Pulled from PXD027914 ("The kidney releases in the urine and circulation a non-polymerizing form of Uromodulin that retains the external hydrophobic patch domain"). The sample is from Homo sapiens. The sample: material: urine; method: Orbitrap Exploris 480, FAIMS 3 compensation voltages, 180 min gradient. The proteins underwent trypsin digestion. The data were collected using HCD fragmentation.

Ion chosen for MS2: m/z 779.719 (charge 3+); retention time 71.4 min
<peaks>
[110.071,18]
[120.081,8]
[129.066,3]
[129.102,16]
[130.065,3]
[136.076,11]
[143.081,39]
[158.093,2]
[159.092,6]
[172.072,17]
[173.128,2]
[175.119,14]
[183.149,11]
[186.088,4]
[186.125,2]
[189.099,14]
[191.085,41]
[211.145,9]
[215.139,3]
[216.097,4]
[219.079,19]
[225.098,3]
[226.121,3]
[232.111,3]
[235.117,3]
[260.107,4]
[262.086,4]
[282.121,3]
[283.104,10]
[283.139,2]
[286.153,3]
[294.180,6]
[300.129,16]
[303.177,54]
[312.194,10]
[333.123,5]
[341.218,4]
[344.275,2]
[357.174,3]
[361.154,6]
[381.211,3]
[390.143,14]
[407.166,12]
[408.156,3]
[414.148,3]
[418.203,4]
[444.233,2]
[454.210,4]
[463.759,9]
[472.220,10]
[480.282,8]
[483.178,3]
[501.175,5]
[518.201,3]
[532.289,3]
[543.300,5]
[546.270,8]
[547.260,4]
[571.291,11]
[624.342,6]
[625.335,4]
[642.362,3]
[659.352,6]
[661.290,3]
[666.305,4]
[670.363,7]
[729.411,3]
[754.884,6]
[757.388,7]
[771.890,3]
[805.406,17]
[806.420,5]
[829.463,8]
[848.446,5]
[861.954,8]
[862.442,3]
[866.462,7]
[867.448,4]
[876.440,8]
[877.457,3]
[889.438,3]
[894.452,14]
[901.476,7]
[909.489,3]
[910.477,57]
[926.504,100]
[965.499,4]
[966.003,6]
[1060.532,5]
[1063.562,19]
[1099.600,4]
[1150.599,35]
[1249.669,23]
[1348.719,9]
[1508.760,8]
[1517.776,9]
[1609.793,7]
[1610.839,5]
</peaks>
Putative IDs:
1. SMNGQPLTC[Carbamidomethyl]VVSHPGLLQDQR (confident, 99%)
Mods: carbamidomethylation on C9 | Monoisotopic mass: 2336.1365 Da | Intensity explained: 70% | Backbone bonds with an ion: 18 of 20 | Taxon: Homo sapiens | Order not fixed by the main ion series: S1-M2, G15-L16
Assignments: 175.12 (y1), 303.18 (y2), 418.20 (y3), 546.27 (y4), 659.35 (y5), 829.46 (y7), 926.50 (y8), 463.76 (y8++), 1063.56 (y9), 532.29 (y9++), 1150.60 (y10), 1249.67 (y11), 625.34 (y11++), 1348.72 (y12), 1508.76 (y13), 754.88 (y13++), 1609.79 (y14), 805.41 (y14++), 861.95 (y15++), 910.48 (y16++), 219.08 (b2), 333.12 (b3), 390.14 (b4), 518.20 (b5), 158.09 (y1-NH3), 286.15 (y2-NH3), 909.49 (y8-NH3), 901.48 (y16-H2O++), 965.50 (y17-H2O++), 966.00 (y17-NH3++), 501.18 (b5-NH3), 191.09 (a2), 172.07 (NG internal), 183.15 (PL-CO internal), 186.09 (GQ internal), 211.15 (PL internal), 215.14 (LT internal), 225.10 (SH internal), 232.11 (C[Carbamidomethyl]V-CO internal), 235.12 (HP internal), 260.11 (C[Carbamidomethyl]V internal), 262.09 (TC[Carbamidomethyl] internal), 283.14 (GQP internal), 294.18 (PLT-H2O internal), 300.13 (NGQ internal), 312.19 (PLT internal), 357.17 (LQD internal), 361.15 (TC[Carbamidomethyl]V internal), 472.22 (PLTC[Carbamidomethyl] internal), 571.29 (PLTC[Carbamidomethyl]V internal), 670.36 (PLTC[Carbamidomethyl]VV internal), 110.07 (immonium H)